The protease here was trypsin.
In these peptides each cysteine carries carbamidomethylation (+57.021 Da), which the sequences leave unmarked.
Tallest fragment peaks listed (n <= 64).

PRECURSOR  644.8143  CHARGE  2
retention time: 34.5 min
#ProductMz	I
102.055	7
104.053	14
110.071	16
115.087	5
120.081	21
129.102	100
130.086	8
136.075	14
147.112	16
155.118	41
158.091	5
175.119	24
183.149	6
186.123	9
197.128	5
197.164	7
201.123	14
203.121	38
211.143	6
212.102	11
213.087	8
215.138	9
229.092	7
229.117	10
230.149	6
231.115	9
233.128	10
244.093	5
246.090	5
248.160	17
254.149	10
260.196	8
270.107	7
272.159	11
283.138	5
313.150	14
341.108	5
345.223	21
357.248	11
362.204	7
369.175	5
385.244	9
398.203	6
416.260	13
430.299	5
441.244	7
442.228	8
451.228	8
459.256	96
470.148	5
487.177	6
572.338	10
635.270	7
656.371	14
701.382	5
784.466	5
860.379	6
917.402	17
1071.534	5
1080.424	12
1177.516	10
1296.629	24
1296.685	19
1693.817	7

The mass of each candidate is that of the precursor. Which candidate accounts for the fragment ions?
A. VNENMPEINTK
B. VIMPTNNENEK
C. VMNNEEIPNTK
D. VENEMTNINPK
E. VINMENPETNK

C (VMNNEEIPNTK). Matching b and y ions: 4 for A, 2 for B, 7 for C, 2 for D and 2 for E.

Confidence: very high
Peak assignments:
- 147.112: y1
- 248.160: y2
- 362.204: y3
- 459.256: y4
- 572.338: y5
- 701.382: y6
- 231.115: b2
- 129.102: y1-H2O
- 130.086: y1-NH3
- 230.149: y2-H2O
- 441.244: y4-H2O
- 442.228: y4-NH3
- 203.121: a2
- 313.150: int(PNT)
- 487.177: int(NNEE)
- 102.055: imm. E
- 104.053: imm. M
Likely also present: KIPDGKPQSAEKPVDIGR, charge 3, m/z 645.69; its peaks: y1 175.119, y3 345.223, y6 656.371, y7 784.466, y12 1296.685